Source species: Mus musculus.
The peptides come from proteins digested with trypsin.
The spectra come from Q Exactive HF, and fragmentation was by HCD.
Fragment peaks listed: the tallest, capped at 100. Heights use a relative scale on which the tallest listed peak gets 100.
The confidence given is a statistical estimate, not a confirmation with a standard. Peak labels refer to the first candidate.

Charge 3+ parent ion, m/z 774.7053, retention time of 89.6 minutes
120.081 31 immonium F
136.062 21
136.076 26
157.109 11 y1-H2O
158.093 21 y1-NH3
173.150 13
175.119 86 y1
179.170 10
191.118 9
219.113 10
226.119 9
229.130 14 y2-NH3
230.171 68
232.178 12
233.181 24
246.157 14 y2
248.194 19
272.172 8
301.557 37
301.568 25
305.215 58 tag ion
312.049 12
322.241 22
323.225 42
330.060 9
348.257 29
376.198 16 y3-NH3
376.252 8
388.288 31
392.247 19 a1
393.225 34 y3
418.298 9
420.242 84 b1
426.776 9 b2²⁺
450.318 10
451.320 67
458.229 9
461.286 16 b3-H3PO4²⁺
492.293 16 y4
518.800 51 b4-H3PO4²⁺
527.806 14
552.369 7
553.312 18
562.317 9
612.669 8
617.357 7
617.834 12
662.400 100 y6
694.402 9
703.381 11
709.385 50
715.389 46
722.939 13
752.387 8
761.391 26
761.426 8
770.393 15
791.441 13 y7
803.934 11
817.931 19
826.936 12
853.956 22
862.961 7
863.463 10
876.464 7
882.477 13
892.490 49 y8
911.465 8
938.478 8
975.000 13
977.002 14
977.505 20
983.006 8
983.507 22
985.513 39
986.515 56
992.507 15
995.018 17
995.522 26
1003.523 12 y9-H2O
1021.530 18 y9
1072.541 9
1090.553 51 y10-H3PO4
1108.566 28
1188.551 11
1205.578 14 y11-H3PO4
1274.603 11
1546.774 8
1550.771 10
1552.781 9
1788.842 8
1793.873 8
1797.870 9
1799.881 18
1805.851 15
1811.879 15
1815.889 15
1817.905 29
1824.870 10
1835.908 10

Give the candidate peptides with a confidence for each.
{"(tmtpro)-DK(tmtpro)S(ph)DS(ph)ETEGLVFAR": "firm"}

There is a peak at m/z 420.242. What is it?
Peak at m/z 420.242, assigned b1: the first residue (D), charge 1+.